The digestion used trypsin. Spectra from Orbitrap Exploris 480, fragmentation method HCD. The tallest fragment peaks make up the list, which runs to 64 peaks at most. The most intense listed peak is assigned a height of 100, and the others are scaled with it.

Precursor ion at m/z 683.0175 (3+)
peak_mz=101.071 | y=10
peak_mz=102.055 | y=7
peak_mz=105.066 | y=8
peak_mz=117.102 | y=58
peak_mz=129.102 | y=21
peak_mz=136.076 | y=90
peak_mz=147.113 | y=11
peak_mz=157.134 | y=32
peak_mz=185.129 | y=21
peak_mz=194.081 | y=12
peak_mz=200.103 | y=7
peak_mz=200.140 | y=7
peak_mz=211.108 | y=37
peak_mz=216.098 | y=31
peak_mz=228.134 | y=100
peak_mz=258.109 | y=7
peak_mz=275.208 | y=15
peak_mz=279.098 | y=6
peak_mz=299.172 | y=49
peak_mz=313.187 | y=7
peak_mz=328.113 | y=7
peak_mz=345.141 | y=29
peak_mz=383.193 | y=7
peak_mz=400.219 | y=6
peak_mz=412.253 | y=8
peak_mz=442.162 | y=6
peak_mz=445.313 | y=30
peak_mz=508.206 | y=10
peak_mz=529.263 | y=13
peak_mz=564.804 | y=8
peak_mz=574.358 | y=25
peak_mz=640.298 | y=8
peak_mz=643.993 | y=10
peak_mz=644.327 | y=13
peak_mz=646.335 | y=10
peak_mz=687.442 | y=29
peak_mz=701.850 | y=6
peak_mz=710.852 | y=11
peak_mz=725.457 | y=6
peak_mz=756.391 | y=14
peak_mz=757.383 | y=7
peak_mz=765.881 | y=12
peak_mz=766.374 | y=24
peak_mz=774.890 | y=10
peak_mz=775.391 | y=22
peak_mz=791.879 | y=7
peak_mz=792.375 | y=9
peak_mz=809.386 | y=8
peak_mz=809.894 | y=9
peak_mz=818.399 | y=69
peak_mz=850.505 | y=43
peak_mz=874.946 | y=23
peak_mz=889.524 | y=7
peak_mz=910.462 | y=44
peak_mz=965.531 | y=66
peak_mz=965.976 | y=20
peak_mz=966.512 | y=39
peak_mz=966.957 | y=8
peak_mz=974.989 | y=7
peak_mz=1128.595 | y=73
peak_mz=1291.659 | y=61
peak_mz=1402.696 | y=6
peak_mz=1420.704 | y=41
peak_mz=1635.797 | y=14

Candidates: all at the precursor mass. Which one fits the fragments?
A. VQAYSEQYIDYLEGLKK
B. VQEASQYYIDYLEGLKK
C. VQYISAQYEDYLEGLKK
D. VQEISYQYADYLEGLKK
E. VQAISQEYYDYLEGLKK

Selected: E, VQAISQEYYDYLEGLKK.

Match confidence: very high, 99%
Peak labels:
101.071 Q immonium
102.055 E immonium
129.102 y(1)-H2O
136.076 Y immonium
147.113 y(1)
157.134 int AI-CO
185.129 int AI
200.103 int QA
200.140 a(2)
211.108 b(2)-NH3
216.098 int SQ
228.134 b(2)
258.109 int QE
275.208 y(2)
279.098 int YD
299.172 b(3)
313.187 int QAI
345.141 int SQE
400.219 int QAIS
412.253 b(4)
442.162 int YYD
445.313 y(4)
508.206 int SQEY
564.804 y(9)++
574.358 y(5)
646.335 y(10)++
687.442 y(6)
701.850 y(11)-H2O++
710.852 y(11)++
756.391 b(7)
765.881 y(12)-H2O++
766.374 y(12)-NH3++
774.890 y(12)++
809.894 y(13)-NH3++
818.399 y(13)++
850.505 y(7)
874.946 y(14)++
910.462 y(15)++
965.531 y(8)
965.976 y(16)-NH3++
1128.595 y(9)
1291.659 y(10)
1402.696 y(11)-H2O
1420.704 y(11)
1635.797 y(13)